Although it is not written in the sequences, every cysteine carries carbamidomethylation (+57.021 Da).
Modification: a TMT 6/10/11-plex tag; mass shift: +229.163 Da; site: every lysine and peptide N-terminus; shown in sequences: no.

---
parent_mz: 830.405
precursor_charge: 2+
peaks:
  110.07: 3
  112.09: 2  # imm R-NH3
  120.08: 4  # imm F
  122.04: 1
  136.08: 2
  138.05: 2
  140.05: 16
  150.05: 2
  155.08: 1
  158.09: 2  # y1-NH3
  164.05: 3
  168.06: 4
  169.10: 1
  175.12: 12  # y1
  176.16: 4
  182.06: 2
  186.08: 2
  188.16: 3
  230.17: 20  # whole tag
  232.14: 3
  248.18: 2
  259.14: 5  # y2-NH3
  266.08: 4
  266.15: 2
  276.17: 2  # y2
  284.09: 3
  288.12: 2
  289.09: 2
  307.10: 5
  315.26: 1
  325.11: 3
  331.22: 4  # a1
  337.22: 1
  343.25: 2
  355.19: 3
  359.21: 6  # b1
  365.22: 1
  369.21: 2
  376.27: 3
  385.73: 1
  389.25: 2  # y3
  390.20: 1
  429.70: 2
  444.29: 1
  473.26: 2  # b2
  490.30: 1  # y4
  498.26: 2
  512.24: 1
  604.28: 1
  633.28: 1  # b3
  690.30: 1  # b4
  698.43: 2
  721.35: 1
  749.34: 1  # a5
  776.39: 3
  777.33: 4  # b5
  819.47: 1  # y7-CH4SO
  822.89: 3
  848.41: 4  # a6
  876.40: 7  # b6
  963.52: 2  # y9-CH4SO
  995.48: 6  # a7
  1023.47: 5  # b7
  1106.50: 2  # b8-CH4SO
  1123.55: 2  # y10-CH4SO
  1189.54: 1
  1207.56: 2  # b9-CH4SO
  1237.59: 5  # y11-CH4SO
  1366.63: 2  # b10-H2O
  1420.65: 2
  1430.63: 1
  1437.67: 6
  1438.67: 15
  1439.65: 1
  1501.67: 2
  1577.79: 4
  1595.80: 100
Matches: {"ENCGSVFM[+15.9949]TITR": "firm, 99%"}
Formula: C66[13C]4H115N18[15N]O23S2 | Calculated mass: 1658.7959 Da | Bond coverage: 11 of 11 | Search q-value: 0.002 | Source protein: Calx-beta domain-containing protein (NEMVEDRAFT_v1g239709, A7RP49) | Location: 417-428 | Organism: Nematostella vectensis | Precursor neutral mass: 1658.795 Da

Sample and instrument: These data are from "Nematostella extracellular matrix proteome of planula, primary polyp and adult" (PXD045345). The analysed material came from Nematostella vectensis. The protease here was trypsin. Run on Q Exactive.